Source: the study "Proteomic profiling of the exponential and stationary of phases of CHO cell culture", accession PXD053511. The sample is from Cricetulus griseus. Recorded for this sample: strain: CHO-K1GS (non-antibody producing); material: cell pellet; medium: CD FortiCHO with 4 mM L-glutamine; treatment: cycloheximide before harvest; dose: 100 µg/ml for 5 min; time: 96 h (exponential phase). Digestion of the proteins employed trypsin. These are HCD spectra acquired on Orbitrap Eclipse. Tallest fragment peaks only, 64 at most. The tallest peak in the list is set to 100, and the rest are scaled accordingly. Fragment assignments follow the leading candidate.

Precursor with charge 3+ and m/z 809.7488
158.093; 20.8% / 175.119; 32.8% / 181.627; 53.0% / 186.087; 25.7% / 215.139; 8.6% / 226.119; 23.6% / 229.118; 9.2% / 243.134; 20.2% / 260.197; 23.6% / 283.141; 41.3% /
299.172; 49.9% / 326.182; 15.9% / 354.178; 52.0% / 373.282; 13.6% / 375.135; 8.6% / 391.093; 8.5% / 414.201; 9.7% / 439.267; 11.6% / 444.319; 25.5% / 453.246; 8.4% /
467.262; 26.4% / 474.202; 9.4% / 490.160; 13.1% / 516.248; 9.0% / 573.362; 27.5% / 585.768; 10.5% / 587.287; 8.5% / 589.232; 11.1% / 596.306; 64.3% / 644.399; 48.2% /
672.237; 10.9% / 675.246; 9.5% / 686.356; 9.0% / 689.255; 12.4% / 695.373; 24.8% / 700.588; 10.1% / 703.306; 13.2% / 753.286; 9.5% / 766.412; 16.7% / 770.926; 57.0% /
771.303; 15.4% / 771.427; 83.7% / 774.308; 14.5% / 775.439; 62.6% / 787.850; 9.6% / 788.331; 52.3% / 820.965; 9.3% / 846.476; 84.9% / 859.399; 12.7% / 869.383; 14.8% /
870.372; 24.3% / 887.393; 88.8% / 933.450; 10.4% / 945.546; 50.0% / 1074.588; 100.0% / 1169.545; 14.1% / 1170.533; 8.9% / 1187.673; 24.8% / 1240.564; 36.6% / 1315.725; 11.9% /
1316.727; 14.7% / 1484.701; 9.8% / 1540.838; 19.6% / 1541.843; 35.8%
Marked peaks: y2 +IK (260.20) | y3 +L (373.28) | y4 +A (444.32) | y5 +E (573.36) | y6 +A (644.40) | y7 +M (775.44) | y8 +A (846.48) | y9 +V (945.55) | y10 +E (1074.59) | y11 +I (1187.67) | y13 +GA (1315.73) | y16 +PGA (1540.84) | y16++ (770.93) | b2 +NA (186.09) | b3 +I (299.17) | b4 +D (414.20) | b7 +DGC (689.26) | b8 +V (788.33) | b9 +V (887.39) | b14 (1240.56) | b7-NH3 (672.24) | b8-NH3 (771.30) | b9-H2O (869.38) | b9-NH3 (870.37) | a2 (158.09) | a9 (859.40) | internal IE-CO (215.14) | internal PGA (226.12) | internal ID (229.12) | internal IE (243.13) | internal PGAG (283.14) | internal PGAGA (354.18) | internal DGCV (375.14) | internal DDGC (391.09) | internal PGAGAI (467.26) | y16++ 13C (771.43) | y13 13C (1316.73) | y16 13C (1541.84)
Likeliest peptide: NAIDDGCVVPGAGAIEVAMAEALIK
Probability: 0.99
PTMs: none
Molecular formula: C104H175N27O35S2
Theoretical neutral mass: 2426.2185 Da
Intensity explained: 75%
Backbone bonds with an ion: 17 of 24
Source protein: T-complex protein 1 subunit zeta (Cct6a, G3I2M1)
Neutral mass: 2426.225 Da
Residues whose order the peaks leave open: N1-A2, D5-C7, P10-A12, G13-A14, I24-K25